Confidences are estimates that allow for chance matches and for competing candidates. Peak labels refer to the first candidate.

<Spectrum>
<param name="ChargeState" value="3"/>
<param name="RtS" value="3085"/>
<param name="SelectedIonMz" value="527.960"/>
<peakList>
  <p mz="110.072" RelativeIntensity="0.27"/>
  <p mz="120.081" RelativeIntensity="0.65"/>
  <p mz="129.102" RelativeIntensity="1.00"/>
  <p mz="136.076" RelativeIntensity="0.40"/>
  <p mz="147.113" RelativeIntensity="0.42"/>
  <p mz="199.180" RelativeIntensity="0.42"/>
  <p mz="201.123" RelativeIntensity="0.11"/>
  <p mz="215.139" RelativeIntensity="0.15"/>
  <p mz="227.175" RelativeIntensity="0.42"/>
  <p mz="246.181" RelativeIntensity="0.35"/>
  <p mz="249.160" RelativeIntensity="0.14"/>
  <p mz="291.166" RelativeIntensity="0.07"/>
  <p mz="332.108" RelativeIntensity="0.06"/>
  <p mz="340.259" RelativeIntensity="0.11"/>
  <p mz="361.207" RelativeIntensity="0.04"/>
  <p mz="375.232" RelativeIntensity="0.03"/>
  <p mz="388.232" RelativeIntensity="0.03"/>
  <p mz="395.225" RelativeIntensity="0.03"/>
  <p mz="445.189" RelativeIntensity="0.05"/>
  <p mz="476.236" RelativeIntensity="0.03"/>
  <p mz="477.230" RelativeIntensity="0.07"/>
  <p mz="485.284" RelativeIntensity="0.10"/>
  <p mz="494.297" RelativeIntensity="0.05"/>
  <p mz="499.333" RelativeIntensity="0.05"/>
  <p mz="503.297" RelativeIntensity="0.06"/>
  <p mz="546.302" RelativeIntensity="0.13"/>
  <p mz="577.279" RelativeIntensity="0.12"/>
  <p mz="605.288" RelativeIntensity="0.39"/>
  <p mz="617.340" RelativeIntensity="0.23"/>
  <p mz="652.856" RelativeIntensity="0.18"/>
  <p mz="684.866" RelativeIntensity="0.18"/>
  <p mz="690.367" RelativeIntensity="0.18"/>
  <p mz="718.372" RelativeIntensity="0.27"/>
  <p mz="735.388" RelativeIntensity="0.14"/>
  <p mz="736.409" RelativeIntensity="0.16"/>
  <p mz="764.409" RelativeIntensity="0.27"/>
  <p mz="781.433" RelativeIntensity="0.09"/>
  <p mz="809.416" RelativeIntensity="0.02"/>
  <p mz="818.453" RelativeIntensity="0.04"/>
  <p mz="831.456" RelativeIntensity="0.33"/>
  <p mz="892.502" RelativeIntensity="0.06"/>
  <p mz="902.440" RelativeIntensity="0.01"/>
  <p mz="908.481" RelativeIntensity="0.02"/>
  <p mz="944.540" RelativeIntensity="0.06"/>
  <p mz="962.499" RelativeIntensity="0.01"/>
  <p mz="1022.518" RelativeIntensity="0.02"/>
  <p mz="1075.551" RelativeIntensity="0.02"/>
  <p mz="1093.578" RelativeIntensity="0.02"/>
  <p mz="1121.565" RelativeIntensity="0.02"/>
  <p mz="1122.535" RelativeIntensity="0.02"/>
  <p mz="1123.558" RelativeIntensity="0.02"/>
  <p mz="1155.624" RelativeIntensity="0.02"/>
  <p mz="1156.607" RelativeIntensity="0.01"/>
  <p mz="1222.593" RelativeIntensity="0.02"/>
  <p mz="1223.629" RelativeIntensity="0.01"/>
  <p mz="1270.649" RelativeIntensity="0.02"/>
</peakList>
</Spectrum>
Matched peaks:
ion	m/z
y1-H2O	129.10
imm. F	120.08
y1	147.11
y2	246.18
b6	764.41
b5	617.34
y6	690.37
a6	736.41
b4	546.30
y5	577.28
b8++	503.30
b7	892.50
int(TDD)	332.11
b8-H2O++	494.30
int(LTDD)	445.19
y3	361.21
y4	476.24
Match: RIFEAFKLTDDVK
Match confidence: very high
Modifications: none
Calculated mass: 1580.8562 Da
From protein: Splicing factor 3B subunit 2 (Sf3b2, Q3UJB0)
Neutral mass: 1580.858 Da

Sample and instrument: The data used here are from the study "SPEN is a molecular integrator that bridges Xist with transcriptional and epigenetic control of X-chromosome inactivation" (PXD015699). Material from Mus musculus was analysed. Protease used: trypsin. For these measurements the instrument was Q Exactive HF-X and fragmentation was done by HCD.